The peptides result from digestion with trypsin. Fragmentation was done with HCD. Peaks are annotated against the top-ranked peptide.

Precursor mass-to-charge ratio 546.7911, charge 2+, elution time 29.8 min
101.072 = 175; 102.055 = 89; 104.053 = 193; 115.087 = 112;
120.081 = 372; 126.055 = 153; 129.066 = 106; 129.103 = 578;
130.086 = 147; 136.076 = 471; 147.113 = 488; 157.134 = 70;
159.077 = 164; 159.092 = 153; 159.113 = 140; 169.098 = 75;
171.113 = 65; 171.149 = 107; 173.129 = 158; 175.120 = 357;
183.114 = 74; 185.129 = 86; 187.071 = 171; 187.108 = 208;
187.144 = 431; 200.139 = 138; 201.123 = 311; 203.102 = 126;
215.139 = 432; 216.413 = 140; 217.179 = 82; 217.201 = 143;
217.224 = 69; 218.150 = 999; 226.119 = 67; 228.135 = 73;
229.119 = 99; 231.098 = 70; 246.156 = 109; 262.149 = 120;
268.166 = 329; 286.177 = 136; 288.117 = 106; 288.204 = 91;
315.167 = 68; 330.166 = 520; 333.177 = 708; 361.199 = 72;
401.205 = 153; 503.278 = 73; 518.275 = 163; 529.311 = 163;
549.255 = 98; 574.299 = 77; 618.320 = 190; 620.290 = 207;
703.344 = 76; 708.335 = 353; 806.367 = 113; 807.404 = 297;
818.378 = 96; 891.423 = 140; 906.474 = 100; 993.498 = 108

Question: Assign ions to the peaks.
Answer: y1 at 147.113, y7 at 708.335, y8 at 807.404, y9 at 906.474, y10 at 993.498, b2 at 187.108, b3 at 286.177, y1-H2O at 129.103, y1-NH3 at 130.086, b2-H2O at 169.098, b3-H2O at 268.166, a2 at 159.113, VGA internal at 228.135, Q immonium at 101.072, M immonium at 104.053

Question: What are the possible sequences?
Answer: {"VSVVGAQSSMK": "99%"}